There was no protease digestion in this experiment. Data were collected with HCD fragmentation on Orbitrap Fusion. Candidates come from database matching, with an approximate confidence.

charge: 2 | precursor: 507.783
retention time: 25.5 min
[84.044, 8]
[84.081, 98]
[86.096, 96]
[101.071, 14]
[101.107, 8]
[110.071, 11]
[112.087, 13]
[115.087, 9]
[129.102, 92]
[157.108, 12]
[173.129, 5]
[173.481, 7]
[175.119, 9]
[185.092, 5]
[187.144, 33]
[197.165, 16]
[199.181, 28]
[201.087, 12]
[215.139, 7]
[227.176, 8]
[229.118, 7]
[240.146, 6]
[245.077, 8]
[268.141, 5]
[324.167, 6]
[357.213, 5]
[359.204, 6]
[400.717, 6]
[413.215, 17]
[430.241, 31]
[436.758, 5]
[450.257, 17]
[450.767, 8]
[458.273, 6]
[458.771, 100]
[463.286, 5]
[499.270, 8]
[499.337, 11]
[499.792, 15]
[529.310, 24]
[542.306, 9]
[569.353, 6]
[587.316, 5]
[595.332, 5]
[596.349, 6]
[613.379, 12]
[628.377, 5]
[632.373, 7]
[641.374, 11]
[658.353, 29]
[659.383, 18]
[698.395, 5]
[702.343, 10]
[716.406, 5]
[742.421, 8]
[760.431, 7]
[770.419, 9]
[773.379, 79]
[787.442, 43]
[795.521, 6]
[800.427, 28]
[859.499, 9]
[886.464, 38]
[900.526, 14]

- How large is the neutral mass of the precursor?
  In daltons, 1013.551, from (m/z − 1.00728) × 2.

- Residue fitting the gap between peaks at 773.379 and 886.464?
  The observed gap, 113.085, agrees with the residue mass of leucine or isoleucine (L/I), 113.084.

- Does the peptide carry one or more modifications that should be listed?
  Nope.

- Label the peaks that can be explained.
  84.04,immonium E-H2O
84.08,immonium K-NH3
86.10,immonium L/I
101.11,a1
112.09,immonium R-NH3
357.21,b3
413.22,y4-NH3
430.24,y4
499.27,prec-NH3++
529.31,y5
658.35,y6
773.38,y7
886.46,y8

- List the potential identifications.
  KIDEVPSRA
Posterior probability: 99%
Alternatives: none found
Looks chimeric with: ILQGRVKEA (2+), giving b2 227.18, y6 659.38, y7 787.44, b7 795.52, y8 900.53